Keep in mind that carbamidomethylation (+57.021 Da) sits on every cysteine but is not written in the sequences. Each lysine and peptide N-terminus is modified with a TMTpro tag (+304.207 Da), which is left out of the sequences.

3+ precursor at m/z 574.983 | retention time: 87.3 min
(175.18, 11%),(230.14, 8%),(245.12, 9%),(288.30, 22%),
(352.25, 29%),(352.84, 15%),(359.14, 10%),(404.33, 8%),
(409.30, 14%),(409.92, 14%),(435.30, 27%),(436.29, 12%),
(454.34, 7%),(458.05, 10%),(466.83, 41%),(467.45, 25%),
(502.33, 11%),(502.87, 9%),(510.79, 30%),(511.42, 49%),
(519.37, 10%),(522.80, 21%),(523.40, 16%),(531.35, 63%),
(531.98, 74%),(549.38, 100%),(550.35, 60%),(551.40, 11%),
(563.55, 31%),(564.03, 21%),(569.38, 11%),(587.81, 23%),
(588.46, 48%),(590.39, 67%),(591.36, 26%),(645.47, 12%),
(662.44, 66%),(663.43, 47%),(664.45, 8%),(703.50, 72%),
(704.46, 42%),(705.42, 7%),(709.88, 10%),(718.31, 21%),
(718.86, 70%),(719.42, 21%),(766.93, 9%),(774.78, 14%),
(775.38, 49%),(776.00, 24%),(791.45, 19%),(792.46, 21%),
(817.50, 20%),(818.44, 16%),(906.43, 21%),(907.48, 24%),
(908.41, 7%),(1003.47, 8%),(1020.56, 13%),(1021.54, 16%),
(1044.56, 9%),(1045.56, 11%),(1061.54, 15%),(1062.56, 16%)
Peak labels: 549.38 y4, 703.50 b4, 718.86 b10^2, 590.39 b3, 662.44 y5, 531.35 b7^2 or y4-H2O, 775.38 b11^2, 704.46 b4 isotope, 466.83 b6^2, 510.79 y8^2, 435.30 y3, 591.36 b3 isotope, 587.81 b8^2, 288.30 y2, 906.43 y7, 817.50 b5, 791.45 y6, 1061.54 b7, 1020.56 y8, 175.18 y1, 519.37 b2, 404.33 b1
Proposed sequence: VDALNDEINFLR (confidence 99%)
Modified residues: only the fixed ones; Chemical formula: C70[13C]7H124N18[15N]2O24; Calculated mass: 1721.9273 Da; Explained intensity: 50%; Bonds covered: 11 of 11; Protein: Keratin, type II cytoskeletal 7 (KRT7, P08729); Residues: 215-226; Taxon: Homo sapiens; Stretches of unproven order: none

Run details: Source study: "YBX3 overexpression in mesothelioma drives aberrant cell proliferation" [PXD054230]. organism=Homo sapiens. Peptides were generated by digestion with trypsin. Fragmentation: CID; instrument: Orbitrap Fusion Lumos. Low-resolution MS/MS; allow 0.5 m/z on fragment masses.